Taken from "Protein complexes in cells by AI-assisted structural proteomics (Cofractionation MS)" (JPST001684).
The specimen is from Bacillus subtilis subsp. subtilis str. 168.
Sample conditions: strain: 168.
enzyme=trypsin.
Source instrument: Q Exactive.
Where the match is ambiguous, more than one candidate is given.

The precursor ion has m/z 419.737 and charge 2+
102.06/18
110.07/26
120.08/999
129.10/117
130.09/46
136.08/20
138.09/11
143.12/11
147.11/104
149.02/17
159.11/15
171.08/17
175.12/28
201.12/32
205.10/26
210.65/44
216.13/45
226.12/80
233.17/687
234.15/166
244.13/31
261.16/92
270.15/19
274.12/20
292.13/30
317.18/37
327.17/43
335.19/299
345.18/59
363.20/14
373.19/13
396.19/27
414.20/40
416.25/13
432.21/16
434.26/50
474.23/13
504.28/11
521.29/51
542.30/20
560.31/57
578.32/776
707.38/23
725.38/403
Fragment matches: y1 = 147.11, y2 = 234.15, y3 = 335.19, y4 = 434.26, y5 = 521.29, y6 = 578.32, y7 = 725.38, b2 = 261.16, b5 = 504.28, y1-H2O = 129.10, y1-NH3 = 130.09, y2-H2O = 216.13, y3-H2O = 317.18, y4-H2O = 416.25, y6-H2O = 560.31, y7-H2O = 707.38, a2 = 233.17, internal-VT = 201.12, internal-FG = 205.10, internal-GSV-H2O = 226.12, internal-GSV = 244.13, internal-FGS-H2O = 274.12, internal-FGS = 292.13, internal-GSVT = 345.18, imm F = 120.08
Sequence: LFGSVTSK
Confidence: very strong, 99%
Molecular formula: C38H63N9O12
Theoretical neutral mass: 837.4596 Da
Intensity explained: 91%
Bond coverage: 7 of 7
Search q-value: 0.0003
Observed mass: 837.459 Da
Order not fixed by the main ion series: none